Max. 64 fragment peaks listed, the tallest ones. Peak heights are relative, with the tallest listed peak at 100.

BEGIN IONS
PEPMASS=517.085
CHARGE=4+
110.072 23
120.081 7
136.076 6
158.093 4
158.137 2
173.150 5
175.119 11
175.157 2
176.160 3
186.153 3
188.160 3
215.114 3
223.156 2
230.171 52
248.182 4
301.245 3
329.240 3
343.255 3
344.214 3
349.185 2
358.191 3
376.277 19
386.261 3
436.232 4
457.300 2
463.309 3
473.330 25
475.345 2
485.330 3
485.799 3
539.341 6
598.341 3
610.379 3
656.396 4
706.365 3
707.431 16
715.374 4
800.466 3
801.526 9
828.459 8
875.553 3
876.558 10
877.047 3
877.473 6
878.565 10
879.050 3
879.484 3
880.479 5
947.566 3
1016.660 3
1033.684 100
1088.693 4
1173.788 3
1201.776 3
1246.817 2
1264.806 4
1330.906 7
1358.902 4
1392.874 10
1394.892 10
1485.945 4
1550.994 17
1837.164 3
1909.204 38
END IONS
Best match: [+229.1629]-VK[+229.1629]DSK[+229.1629]LPAYK[+229.1629]
Probability correct: 0.90
Other possibilities: -
Mods: a TMT 6/10/11-plex tag on the N-terminus, a TMT 6/10/11-plex tag on K2, a TMT 6/10/11-plex tag on K5 and a TMT 6/10/11-plex tag on K10
Formula: C85[13C]16H169N17[15N]4O23
Bond coverage: 6 of 9
Protein: Large ribosomal subunit protein uL3m (MRPL3, P09001)
Position in protein: 299-308
Species: Homo sapiens
Marked peaks: 376.277 is y1 | 539.341 is y2 | 610.379 is y3 | 707.431 is y4 | 1264.806 is y7 | 329.240 is b1 | 801.526 is b3 | 1358.902 is b6 | 301.245 is a1 | 1330.906 is a6 | 136.076 is imm. Y | 230.171 is whole tag

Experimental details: The sample was obtained from Homo sapiens. Sample details: strain: iPSC line with NKX2-1 GFP and SFTPC tdTomato reporters; material: iPSC-derived alveolar epithelial type 2 cells; genotype: doxycycline-inducible KRAS G12D in AAVS1; extract: whole proteome; tmt mix: doxycycline vs vehicle. Peptides were produced with trypsin as the protease. Acquisition was done on Q Exactive HF-X. Multiply charged fragments may be listed at their singly charged m/z, since the data were charge-deconvoluted.